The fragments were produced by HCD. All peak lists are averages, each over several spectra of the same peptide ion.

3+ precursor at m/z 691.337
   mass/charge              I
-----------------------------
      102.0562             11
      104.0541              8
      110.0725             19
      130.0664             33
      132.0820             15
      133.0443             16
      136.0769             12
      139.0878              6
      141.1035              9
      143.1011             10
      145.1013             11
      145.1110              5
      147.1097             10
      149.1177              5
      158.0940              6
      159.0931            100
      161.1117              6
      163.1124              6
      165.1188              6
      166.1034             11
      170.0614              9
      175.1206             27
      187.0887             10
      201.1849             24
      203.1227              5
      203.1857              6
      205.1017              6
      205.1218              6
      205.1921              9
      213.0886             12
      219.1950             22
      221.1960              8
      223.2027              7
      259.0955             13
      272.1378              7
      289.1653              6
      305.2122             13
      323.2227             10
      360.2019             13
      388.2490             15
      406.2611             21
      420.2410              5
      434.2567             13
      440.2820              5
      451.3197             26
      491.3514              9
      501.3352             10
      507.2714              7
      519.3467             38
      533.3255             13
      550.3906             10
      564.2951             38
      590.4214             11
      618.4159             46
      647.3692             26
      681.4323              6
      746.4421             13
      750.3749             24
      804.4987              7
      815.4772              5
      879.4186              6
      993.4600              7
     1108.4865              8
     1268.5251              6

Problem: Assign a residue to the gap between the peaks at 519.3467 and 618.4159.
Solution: A residue mass of 99.0684, that of valine (V), matches the observed gap of 99.0692.

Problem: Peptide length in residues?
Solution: Its length is 14 residues.

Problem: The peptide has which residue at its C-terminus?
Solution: Arginine, i.e. R.

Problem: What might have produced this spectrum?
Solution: {"(+304.21)-TLVWC(+57.02)DNEWGFANR": "very high, 99%"}

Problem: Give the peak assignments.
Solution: imm. E at 102.0562; imm. C(cam) at 133.0443; y1-NH3 at 158.0940; imm. W at 159.0931; y1 at 175.1206; int(GF) at 205.1017; y2-NH3 at 272.1378; y2 at 289.1653; intact tag at 305.2122; y3 at 360.2019; b1 at 406.2611; a2 at 491.3514; b2-H2O at 501.3352; y4 at 507.2714; b2 at 519.3467; y5 at 564.2951; a3 at 590.4214; b3 at 618.4159; y6 at 750.3749; b4 at 804.4987; y7 at 879.4186; y8 at 993.4600; y9 at 1108.4865; y10 at 1268.5251

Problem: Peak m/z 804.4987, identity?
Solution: The identity of the m/z 804.4987 peak is b4: the first 4 residues (TLVW), charge 1+.

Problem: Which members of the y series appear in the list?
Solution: y1, y2, y3, y4, y5, y6, y7, y8, y9 and y10.

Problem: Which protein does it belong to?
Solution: D-erythrose-4-phosphate dehydrogenase (epd, P0A9B6), residues 312 to 325.